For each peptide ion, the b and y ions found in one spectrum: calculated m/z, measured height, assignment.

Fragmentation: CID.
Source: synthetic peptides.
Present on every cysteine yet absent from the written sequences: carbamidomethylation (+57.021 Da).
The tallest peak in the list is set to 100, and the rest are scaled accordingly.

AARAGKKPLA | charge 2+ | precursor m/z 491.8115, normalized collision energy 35
(203.139, 1) (y2+), (299.183, 4) (b3+), (300.192, 41) (y3+), (342.724, 7) (y7++), (370.220, 3) (b4+), (390.746, 14) (b8++),
(420.774, 1) (y8++), (427.241, 6) (b5+), (428.287, 11) (y4+), (447.288, 94) (b9++), (456.293, 17) (y9++), (555.336, 24) (b6+),
(556.382, 6) (y5+), (613.403, 3) (y6+), (683.431, 100) (b7+), (684.440, 37) (y7+)

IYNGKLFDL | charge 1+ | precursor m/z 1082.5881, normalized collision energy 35
(391.198, 4) (b3+), (448.219, 7) (b4+), (576.314, 28) (b5+), (635.376, 5) (y5+), (689.398, 60) (b6+), (692.398, 16) (y6+),
(806.441, 20) (y7+), (836.466, 76) (b7+), (951.493, 100) (b8+), (969.504, 10) (y8+)

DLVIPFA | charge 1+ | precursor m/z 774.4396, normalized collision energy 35
(229.118, 3) (b2+), (237.123, 2) (y2+), (328.187, 19) (b3+), (334.176, 100) (y3+), (441.271, 24) (b4+), (447.260, 11) (y4+),
(538.324, 2) (b5+), (546.329, 1) (y5+), (685.392, 6) (b6+)

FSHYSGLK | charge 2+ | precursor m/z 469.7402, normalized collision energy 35
(147.113, 3) (y1+), (235.108, 4) (b2+), (317.218, 1) (y3+), (352.690, 100) (y6++), (372.167, 5) (b3+), (396.206, 25) (y7++),
(404.250, 7) (y4+), (535.230, 2) (b4+), (567.314, 19) (y5+), (622.262, 1) (b5+), (704.373, 16) (y6+), (791.405, 8) (y7+),
(792.367, 10) (b7+)

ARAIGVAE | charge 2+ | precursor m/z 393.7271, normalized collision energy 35
(148.060, 43) (y1+), (219.098, 70) (y2+), (228.146, 2) (b2+), (299.183, 2) (b3+), (318.166, 2) (y3+), (320.200, 12) (b7++),
(375.187, 13) (y4+), (412.267, 13) (b4+), (469.288, 2) (b5+), (488.271, 5) (y5+), (559.309, 2) (y6+), (568.357, 100) (b6+),
(639.394, 93) (b7+)

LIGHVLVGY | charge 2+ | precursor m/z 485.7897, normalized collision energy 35
(182.081, 36) (y1+), (227.175, 5) (b2+), (239.103, 60) (y2+), (338.171, 18) (y3+), (344.195, 2) (y6++), (366.742, 2) (b7++),
(372.706, 3) (y7++), (395.253, 13) (b8++), (421.256, 6) (b4+), (429.248, 4) (y8++), (451.255, 5) (y4+), (520.324, 7) (b5+),
(550.324, 3) (y5+), (633.408, 33) (b6+), (732.477, 100) (b7+), (744.404, 26) (y7+), (789.498, 39) (b8+), (857.488, 2) (y8+)

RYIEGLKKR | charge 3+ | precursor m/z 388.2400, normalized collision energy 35
(175.119, 29) (y1+), (216.158, 5) (y3++), (272.700, 6) (y4++), (281.653, 3) (b4++), (301.211, 100) (y5++), (303.214, 26) (y2+),
(310.164, 44) (b5++), (320.172, 6) (b2+), (365.732, 15) (y6++), (366.706, 23) (b6++), (422.274, 8) (y7++), (430.753, 3) (b7++),
(431.309, 35) (y3+), (433.256, 15) (b3+), (494.801, 19) (b8++), (503.806, 9) (y8++), (544.393, 4) (y4+), (562.298, 38) (b4+),
(601.414, 8) (y5+), (619.320, 12) (b5+), (730.457, 1) (y6+), (732.404, 9) (b6+), (860.499, 3) (b7+)

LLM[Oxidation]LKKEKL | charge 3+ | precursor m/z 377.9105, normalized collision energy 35
(227.175, 7) (b2+), (259.171, 2) (y4++), (260.197, 2) (y2+), (323.218, 1) (y5++), (389.239, 1) (y3+), (453.278, 100) (y7++),
(500.815, 20) (b8++), (509.820, 57) (y8++), (517.334, 3) (y4+)